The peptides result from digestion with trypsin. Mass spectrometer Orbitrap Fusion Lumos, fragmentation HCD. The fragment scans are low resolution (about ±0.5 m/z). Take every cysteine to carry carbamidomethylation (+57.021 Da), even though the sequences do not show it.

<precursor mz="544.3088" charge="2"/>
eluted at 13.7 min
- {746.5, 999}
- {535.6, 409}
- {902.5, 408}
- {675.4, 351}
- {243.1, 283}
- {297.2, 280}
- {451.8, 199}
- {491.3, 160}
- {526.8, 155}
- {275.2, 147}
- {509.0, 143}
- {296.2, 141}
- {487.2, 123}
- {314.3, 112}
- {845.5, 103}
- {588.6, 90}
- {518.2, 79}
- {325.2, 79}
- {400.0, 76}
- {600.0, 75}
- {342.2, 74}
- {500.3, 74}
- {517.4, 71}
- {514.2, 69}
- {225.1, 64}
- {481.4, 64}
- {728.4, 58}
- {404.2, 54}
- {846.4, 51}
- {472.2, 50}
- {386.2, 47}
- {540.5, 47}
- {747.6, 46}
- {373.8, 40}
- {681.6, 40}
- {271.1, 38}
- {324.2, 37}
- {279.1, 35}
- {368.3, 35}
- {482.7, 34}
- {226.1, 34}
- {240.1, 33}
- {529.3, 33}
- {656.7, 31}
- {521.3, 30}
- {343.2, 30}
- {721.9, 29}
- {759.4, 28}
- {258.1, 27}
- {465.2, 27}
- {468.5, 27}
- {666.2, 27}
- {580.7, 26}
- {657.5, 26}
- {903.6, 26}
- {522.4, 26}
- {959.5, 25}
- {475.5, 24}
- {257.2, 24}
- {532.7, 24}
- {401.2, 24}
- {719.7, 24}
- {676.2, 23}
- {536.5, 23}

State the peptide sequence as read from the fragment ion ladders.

The precursor is at m/z 544.3088, its charge is 2+, and its neutral mass is 1086.603 Da.

Stepping through the y ions from the C-terminus, beginning from water plus a proton (19.018):
y2 275.2: +256.2 = maybe K/Q + K/Q
y3 404.2: +129.0 = E
y4 517.4: +113.2 = L/I
y5 588.6: +71.2 = A
y6 675.4: +86.8 = S
y7 746.5: +71.1 = A
y8 845.5: +99.0 = V
y9 902.5: +57.0 = G
From the last y ion to the intact peptide (MH+): 185.1 = a gap that could be A + N, or G + K/Q

b ions read from the N-terminal end; the starting point is a proton (1.007):
b? 243.1: +242.1 = a gap that could be E + L/I, or K/Q + N
b? 342.2: +99.1 = V

What the steps support is [185.1]GVASALE[256.2]; they leave the rest open. Mass does not tell L from I, so L stands for either.

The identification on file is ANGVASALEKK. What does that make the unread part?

The gap of 185.1 is AN, calculated 185.080.
The gap of 256.2 is KK, calculated 256.190.
Calculated mass 1086.603 Da; observed 1086.603 Da.

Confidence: confident, 99%
Identified fragments: {"225.1": "b3-18", "243.1": "b3", "275.2": "y2", "314.3": "a4", "324.2": "b4-18", "325.2": "b4-17", "342.2": "b4", "373.8": "y7(2+)", "386.2": "y3-18", "404.2": "y3", "451.8": "y9(2+)", "509.0": "y10(2+)", "517.4": "y4", "535.6": "prec-18(2+)", "588.6": "y5", "675.4": "y6", "676.2": "y6 13C", "728.4": "y7-18", "746.5": "y7", "747.6": "y7 13C", "845.5": "y8", "846.4": "y8 13C", "902.5": "y9", "903.6": "y9 13C"}